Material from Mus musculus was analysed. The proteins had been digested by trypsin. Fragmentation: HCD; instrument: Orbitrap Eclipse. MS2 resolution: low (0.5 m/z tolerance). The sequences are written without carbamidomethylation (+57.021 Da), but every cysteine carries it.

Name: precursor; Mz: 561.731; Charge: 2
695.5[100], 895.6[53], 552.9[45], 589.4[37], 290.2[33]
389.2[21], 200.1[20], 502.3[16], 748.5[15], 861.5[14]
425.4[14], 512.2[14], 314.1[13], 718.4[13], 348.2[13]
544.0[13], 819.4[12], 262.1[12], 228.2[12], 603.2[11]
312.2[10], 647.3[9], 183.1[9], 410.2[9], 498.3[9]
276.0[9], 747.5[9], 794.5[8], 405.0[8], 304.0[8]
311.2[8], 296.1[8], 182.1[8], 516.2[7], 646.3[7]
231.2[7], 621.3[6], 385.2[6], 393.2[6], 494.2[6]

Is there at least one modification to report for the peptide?
Nope.

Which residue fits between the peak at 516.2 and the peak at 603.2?
Delta = 87.0; match: serine (S) (residue mass 87.0).

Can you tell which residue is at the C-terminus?
Arginine, i.e. R.

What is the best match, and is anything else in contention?
SDSPESDTER [almost certain]

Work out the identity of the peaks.
262.1 a3 | 290.2 b3 | 304.0 y2 or y5(2+) | 498.3 b5-H2O | 502.3 y4-H2O | 516.2 b5 | 552.9 precursor-H2O(2+) | 603.2 b6 | 718.4 b7 | 819.4 b8

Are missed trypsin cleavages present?
No.